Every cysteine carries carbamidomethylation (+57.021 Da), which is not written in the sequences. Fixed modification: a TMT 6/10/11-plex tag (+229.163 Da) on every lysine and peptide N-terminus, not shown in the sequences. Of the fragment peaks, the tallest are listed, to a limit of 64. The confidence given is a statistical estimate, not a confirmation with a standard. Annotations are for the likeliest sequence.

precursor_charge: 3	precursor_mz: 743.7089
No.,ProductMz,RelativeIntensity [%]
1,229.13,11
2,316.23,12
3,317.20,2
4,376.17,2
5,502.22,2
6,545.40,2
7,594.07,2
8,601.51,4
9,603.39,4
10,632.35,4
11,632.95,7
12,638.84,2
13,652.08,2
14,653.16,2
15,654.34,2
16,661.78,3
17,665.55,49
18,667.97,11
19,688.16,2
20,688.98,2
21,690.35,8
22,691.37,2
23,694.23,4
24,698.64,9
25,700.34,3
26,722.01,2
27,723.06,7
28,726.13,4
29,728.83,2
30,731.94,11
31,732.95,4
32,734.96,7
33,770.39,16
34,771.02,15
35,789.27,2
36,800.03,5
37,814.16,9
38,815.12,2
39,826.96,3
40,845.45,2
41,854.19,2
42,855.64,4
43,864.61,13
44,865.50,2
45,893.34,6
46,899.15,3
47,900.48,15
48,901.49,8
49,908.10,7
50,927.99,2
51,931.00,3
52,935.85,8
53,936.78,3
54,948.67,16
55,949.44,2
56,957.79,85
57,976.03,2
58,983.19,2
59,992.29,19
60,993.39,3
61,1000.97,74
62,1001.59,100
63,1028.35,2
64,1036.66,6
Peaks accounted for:
229.13: y2 +PL
603.39: y6
690.35: y7 +S
900.48: y9 +PI
665.55: b9(2+)
770.39: b11(2+) +PI
864.61: b13(2+) +ST
908.10: b14(2+) +S
957.79: b15(2+) +V
1000.97: b16(2+) +S
948.67: b15-H2O(2+)
316.23: y3 or a1
814.16: b12(2+) or y15-H2O(2+)
691.37: y7+i
901.49: y9+i
Likeliest peptide: NLQHCDGFQPISTSVSPL [99%]
Error: -2.2 ppm; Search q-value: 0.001; Protein: Apolipoprotein B-100 (Apob, Q7TMA5); Protein positions: 195-212; Organism: Rattus norvegicus; Order taken from the database: N1-Q9, P10-I11, P17-L18

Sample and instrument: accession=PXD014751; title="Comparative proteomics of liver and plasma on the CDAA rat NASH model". The sample was obtained from Rattus norvegicus. The sample: strain: Han Wistar (RjHan:WI); time: 12 weeks on diet; diet: CDAA and CSAA animals mixed in one TMT plex. Protease used: trypsin. MS/MS on Orbitrap Fusion Lumos, fragmentation by CID. Low-resolution MS/MS; allow 0.5 m/z on fragment masses.